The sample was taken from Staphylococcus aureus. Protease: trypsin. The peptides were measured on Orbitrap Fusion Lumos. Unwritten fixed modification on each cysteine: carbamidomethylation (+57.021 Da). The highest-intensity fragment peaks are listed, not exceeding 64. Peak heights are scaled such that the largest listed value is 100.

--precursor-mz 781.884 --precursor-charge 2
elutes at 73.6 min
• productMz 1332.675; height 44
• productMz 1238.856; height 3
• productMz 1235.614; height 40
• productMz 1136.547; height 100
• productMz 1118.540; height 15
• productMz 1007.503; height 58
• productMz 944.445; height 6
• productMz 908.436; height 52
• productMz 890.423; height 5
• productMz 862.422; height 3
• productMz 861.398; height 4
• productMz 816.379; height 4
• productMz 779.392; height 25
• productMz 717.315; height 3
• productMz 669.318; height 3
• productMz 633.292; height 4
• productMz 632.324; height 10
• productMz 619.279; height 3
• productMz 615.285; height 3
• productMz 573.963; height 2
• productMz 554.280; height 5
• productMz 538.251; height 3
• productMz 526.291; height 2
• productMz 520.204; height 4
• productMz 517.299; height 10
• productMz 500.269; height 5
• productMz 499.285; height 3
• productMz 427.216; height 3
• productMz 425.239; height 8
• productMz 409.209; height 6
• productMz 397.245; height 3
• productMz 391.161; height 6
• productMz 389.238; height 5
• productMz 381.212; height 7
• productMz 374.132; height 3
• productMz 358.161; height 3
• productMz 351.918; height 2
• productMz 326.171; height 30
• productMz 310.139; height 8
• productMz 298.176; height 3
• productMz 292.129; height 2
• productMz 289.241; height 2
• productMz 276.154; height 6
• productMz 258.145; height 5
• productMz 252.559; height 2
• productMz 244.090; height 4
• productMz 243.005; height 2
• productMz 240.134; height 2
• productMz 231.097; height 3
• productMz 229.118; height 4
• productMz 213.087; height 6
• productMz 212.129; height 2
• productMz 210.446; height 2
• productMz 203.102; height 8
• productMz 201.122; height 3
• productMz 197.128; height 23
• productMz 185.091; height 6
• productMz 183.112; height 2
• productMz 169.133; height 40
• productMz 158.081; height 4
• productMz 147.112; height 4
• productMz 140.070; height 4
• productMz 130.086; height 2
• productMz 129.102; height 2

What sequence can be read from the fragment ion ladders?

Precursor at m/z 781.884 and 2+, hence neutral mass 1561.753 Da.

y series (read from the C-terminus; start 19.018, water plus a proton):
y1 147.112: +128.094 = K
y2 276.154: +129.042 = E
y3 389.238: +113.084 = L/I
y4 517.299: +128.061 = Q
y5 632.324: +115.025 = D
y6 779.392: +147.068 = F
y7 908.436: +129.044 = E
y8 1007.503: +99.067 = V
y9 1136.547: +129.044 = E
y10 1235.614: +99.067 = V
y11 1332.675: +97.061 = P
Final y -> MH+: 230.09 = perhaps E + T (order unknown)

Reading from the N-terminal end, the b series starts at a proton (1.007):
b2 231.097: +230.090 = perhaps E + T, or M + V (order unknown)
b4 427.216: +196.119 = perhaps P + V (order unknown)

Result: [230.090 Da]PVEVEFDQLEK, incomplete where a mass is shown. Leu and Ile weigh the same, so both are written L.

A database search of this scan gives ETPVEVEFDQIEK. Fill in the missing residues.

230.090 Da is ET, whose residues add up to 230.090.
Whole peptide: calculated 1561.751 Da, measured 1561.753.

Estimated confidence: high
Fragment annotation:
* 129.102 = y1-H2O
* 130.086 = y1-NH3
* 147.112 = y1
* 169.133 = internal PV-CO
* 197.128 = internal PV
* 201.122 = internal VE-CO
* 203.102 = a2
* 213.087 = b2-H2O
* 229.118 = internal VE
* 231.097 = b2
* 244.090 = internal DQ
* 258.145 = y2-H2O
* 276.154 = y2
* 298.176 = internal TPV
* 310.139 = b3-H2O
* 326.171 = internal PVE
* 358.161 = internal EVE
* 389.238 = y3
* 391.161 = internal FDQ
* 409.209 = b4-H2O
* 425.239 = internal PVEV
* 427.216 = b4
* 499.285 = y4-H2O
* 500.269 = y4-NH3
* 517.299 = y4
* 520.204 = internal EFDQ
* 538.251 = b5-H2O
* 554.280 = internal PVEVE
* 632.324 = y5
* 779.392 = y6
* 890.423 = y7-H2O
* 908.436 = y7
* 1007.503 = y8
* 1118.540 = y9-H2O
* 1136.547 = y9
* 1235.614 = y10
* 1332.675 = y11